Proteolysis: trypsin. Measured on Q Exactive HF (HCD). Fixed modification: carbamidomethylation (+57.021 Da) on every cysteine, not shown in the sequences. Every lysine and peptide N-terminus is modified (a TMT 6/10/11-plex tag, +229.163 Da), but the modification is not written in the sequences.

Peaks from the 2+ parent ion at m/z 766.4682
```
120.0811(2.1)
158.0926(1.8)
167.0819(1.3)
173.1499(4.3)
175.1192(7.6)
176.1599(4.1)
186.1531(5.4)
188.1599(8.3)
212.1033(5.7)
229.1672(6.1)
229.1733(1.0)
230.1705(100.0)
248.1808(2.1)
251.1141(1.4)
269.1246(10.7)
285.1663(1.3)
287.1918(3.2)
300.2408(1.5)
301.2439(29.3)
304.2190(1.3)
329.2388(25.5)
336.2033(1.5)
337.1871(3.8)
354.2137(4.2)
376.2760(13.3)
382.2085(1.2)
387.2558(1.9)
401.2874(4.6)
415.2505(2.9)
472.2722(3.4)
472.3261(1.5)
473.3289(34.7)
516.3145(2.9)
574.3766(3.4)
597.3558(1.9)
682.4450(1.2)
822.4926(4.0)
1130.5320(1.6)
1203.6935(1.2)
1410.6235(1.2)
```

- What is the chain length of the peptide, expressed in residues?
  Length: 10 residues.

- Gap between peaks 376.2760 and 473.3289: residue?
  Delta = 97.0529; match: proline (P) (residue mass 97.0528).

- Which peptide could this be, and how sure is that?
  VPNGITFTPK
Probability correct: 0.99
Not ruled out: none found

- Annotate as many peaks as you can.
  230.17 [cleaved tag]; 473.33 [y(2)+]; 301.24 [a(1)+]; 329.24 [b(1)+]; 376.28 [y(1)+]; 269.12 [int PNG]; 822.49 [y(5)+]; 574.38 [y(3)+]; 120.08 [Imm-F]; 597.36 [b(4)+]; 382.21 [int PNGI]; 1203.69 [y(9)+]
Probable co-eluting peptide: GQGPPFSDDLLR, 2+, precursor 765.91. Ions: 175.12 [y(1)+]; 401.29 [y(3)+]; 415.25 [b(2)+]; 472.27 [b(3)+]; 516.31 [y(4)+]; 1130.53 [b(9)+]